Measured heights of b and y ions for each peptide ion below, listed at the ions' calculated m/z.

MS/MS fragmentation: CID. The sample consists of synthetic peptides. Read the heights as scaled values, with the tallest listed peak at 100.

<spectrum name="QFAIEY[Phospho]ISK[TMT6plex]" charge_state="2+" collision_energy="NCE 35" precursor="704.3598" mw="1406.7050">
<peak_mz>1132.585 1061.548 1032.444 948.464 945.412 832.328 819.422 640.330 589.298 576.392 566.796 531.278 474.736 463.308 460.255 410.214 376.276 347.171 276.134</peak_mz>
<intensity>11 20 14 44 20 9 47 11 9 40 8 25 12 100 8 2 58 15 4</intensity>
<annotation>"y7" "y6" "b8" "y5" "b7" "b6" "y4" "y8++" "b5" "y3" "y7++" "y6++" "y5++" "y2" "b4" "y4++" "y1" "b3" "b2"</annotation>
</spectrum>

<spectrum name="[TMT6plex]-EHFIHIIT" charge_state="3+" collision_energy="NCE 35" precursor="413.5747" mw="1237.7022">
<peak_mz>560.329 503.787 496.272 447.245 248.639 233.150 120.066</peak_mz>
<intensity>27 100 2 34 2 2 2</intensity>
<annotation>"b7++" "b6++" "b2" "b5++" "b2++" "y2" "y1"</annotation>
</spectrum>

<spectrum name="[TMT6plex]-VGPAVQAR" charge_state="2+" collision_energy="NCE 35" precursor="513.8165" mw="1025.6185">
<peak_mz>852.514 781.477 698.394 653.418 641.373 554.350 544.320 483.313 473.283 386.260 374.215 349.701 329.239 321.190 246.156 175.119</peak_mz>
<intensity>31 37 100 42 25 44 2 13 5 22 4 2 39 3 5 24</intensity>
<annotation>"b7" "b6" "y7" "b5" "y6" "b4" "y5" "b3" "y4" "b2" "y3" "y7++" "b1" "y6++" "y2" "y1"</annotation>
</spectrum>

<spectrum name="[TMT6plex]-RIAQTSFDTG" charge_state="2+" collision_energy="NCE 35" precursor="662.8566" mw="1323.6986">
<peak_mz>1148.626 1033.599 939.442 886.531 799.499 698.451 627.262 625.341 574.817 570.393 526.214 517.303 499.355 443.769 400.253 386.271</peak_mz>
<intensity>2 1 2 2 1 2 2 13 100 3 4 3 1 3 2 2</intensity>
<annotation>"b8" "b7" "y9" "b6" "b5" "b4" "y6" "b9++" "b8++" "b3" "y5" "b7++" "b2" "b6++" "b5++" "b1"</annotation>
</spectrum>

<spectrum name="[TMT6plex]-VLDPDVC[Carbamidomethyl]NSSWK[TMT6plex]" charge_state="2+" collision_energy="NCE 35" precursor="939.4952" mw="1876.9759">
<peak_mz>1549.752 1502.715 1436.668 1321.641 1316.635 1229.603 1224.588 1142.571 1109.561 1028.528 1010.493 868.498 850.462 769.429 736.419 718.838 661.324 649.387 562.355 557.350 442.323 376.276 329.239</peak_mz>
<intensity>7 6 7 100 2 1 1 2 24 1 9 5 4 22 5 1 2 4 5 100 10 16 11</intensity>
<annotation>"y11" "b11" "y10" "y9" "b10" "b9" "y8" "b8" "y7" "b7" "y6" "b6" "y5" "b5" "y4" "y10++" "y9++" "y3" "y2" "b3" "b2" "y1" "b1"</annotation>
</spectrum>

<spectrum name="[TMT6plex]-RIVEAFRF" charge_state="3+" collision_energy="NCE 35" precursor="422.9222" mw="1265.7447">
<peak_mz>881.488 798.503 768.404 669.336 551.340 540.293 499.355 473.290 469.256 441.248 399.755 386.271 384.706 364.237 335.171 322.187 299.716 270.650 250.181 235.132 193.639 166.086</peak_mz>
<intensity>8 4 12 60 13 100 2 88 35 6 67 12 6 100 2 15 15 6 13 4 29 19</intensity>
<annotation>"y7" "b5" "y6" "y5" "b7++" "y4" "b2" "b6++" "y3" "y7++" "b5++" "b1" "y6++" "b4++" "y5++" "y2" "b3++" "y4++" "b2++" "y3++" "b1++" "y1"</annotation>
</spectrum>

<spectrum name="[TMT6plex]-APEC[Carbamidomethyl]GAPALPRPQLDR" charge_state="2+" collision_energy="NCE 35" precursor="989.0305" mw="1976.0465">
<peak_mz>1802.942 1676.854 1574.831 1450.758 1446.772 1349.720 1290.728 1162.669 1096.566 912.445 901.975 881.495 844.461 838.930 815.392 744.355 725.883 723.890 687.333 675.364 628.341 527.303 398.260 301.207</peak_mz>
<intensity>62 2 1 5 1 7 2 5 12 4 100 10 3 11 13 4 11 1 2 3 9 8 1 3</intensity>
<annotation>"b15" "y15" "b13" "y13" "b12" "b11" "y12" "y10" "b9" "b7" "b15++" "y7" "b14++" "y15++" "b6" "b5" "y13++" "b12++" "b4" "b11++" "y5" "b3" "b2" "b1"</annotation>
</spectrum>

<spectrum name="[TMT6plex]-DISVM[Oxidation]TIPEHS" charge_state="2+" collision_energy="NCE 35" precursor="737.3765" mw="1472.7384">
<peak_mz>1231.644 1129.556 1016.472 1005.549 929.440 892.465 830.371 791.417 684.855 683.336 644.382 582.288 545.313 469.204 458.281 372.151 345.197 243.109</peak_mz>
<intensity>14 4 2 100 1 16 3 6 45 8 8 3 3 64 4 2 8 11</intensity>
<annotation>"b9" "y10" "y9" "b7" "y8" "b6" "y7" "b5" "b10++" "y6" "b4" "y5" "b3" "y4" "b2" "y3" "b1" "y2"</annotation>
</spectrum>

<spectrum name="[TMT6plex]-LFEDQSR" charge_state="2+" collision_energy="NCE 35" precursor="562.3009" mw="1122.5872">
<peak_mz>949.483 862.451 781.348 734.392 634.279 619.365 505.237 490.323 391.177 390.210 343.254 262.151 175.119</peak_mz>
<intensity>9 10 17 100 3 19 15 9 13 74 10 1 5</intensity>
<annotation>"b6" "b5" "y6" "b4" "y5" "b3" "y4" "b2" "y6++" "y3" "b1" "y2" "y1"</annotation>
</spectrum>

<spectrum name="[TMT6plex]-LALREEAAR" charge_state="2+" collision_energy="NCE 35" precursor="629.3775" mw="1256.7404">
<peak_mz>1083.636 1012.599 941.562 915.501 844.464 812.519 731.379 683.477 575.278 542.322 527.375 506.803 471.285 458.254 446.236 422.735 414.291 406.763 343.254 342.242 317.193 288.143 246.156</peak_mz>
<intensity>92 8 92 10 10 49 10 21 100 41 23 8 15 10 67 5 21 13 26 3 72 3 3</intensity>
<annotation>"b8" "b7" "b6" "y8" "y7" "b5" "y6" "b4" "y5" "b8++" "b3" "b7++" "b6++" "y8++" "y4" "y7++" "b2" "b5++" "b1" "b4++" "y3" "y5++" "y2"</annotation>
</spectrum>

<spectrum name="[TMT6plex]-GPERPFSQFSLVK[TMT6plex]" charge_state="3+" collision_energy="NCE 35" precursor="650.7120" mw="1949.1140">
<peak_mz>1574.853 1475.784 1281.740 1275.668 1128.600 1037.619 950.587 913.509 832.472 822.529 787.930 783.946 766.441 738.396 719.424 681.854 675.460 669.388 641.374 638.338 592.847 588.428 564.804 519.313 513.287 500.774 475.344 457.258 384.244 376.276 335.198 287.192</peak_mz>
<intensity>6 3 12 3 6 6 6 6 53 47 78 6 9 62 69 59 81 31 38 59 6 53 34 6 50 9 81 6 3 100 22 16</intensity>
<annotation>"b12" "b11" "y9" "b9" "b8" "y7" "y6" "b6" "y12++" "y5" "b12++" "y11++" "b5" "b11++" "y10++" "b10++" "y4" "b4" "y9++" "b9++" "y8++" "y3" "b8++" "y7++" "b3" "b7++" "y2" "b6++" "b2" "y1" "b4++" "b1"</annotation>
</spectrum>

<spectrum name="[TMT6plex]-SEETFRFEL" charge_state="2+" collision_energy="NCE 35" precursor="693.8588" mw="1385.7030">
<peak_mz>1070.515 941.473 823.404 812.430 711.382 676.335 628.311 575.287 564.314 563.790 535.761 490.256 446.245 317.202</peak_mz>
<intensity>6 13 10 22 4 31 100 24 9 30 6 45 15 4</intensity>
<annotation>"y8" "y7" "b5" "y6" "y5" "b4" "b8++" "b3" "y4" "b7++" "y8++" "b6++" "b2" "b1"</annotation>
</spectrum>

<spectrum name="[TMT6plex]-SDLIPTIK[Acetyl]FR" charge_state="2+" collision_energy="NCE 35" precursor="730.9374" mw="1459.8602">
<peak_mz>1286.756 1144.672 1139.687 1029.646 969.582 916.561 856.498 803.477 706.425 658.397 605.377 545.313 492.293 432.229 322.187 317.202</peak_mz>
<intensity>5 11 7 64 7 22 6 100 3 70 2 51 4 62 1 5</intensity>
<annotation>"b9" "y9" "b8" "y8" "b7" "y7" "b6" "y6" "y5" "b4" "y4" "b3" "y3" "b2" "y2" "b1"</annotation>
</spectrum>

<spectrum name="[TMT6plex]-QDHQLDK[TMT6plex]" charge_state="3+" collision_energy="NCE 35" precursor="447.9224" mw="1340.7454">
<peak_mz>738.373 732.445 610.315 604.387 492.769 491.303 483.746 473.256 435.256 426.232 376.276 369.690 366.726 358.229 305.661 302.697 246.155</peak_mz>
<intensity>3 3 34 42 11 45 15 15 20 70 36 100 8 38 14 2 5</intensity>
<annotation>"b4" "y4" "b3" "y3" "y6++" "y2" "b6++" "b2" "y5++" "b5++" "y1" "b4++" "y4++" "b1" "b3++" "y3++" "y2++"</annotation>
</spectrum>